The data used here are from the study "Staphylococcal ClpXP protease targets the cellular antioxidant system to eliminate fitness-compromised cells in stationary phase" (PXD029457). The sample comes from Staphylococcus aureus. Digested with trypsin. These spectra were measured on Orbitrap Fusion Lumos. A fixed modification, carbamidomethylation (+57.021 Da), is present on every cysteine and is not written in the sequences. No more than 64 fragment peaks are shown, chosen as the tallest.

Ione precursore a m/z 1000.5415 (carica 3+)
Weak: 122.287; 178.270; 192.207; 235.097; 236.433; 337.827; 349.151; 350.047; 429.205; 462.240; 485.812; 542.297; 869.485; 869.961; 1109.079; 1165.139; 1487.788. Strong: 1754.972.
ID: LSNNIEINAYIPGIGHNLQEHSVVLVR (low, 60%)
Measured neutral mass: 2998.603 Da
Explained peaks: 1754.972 (y16+); 1487.788 (y13+); 869.485 (y16-NH3++); 1165.139 (y21++); 429.205 (b4+); 542.297 (b5+); 349.151 (internal NAY)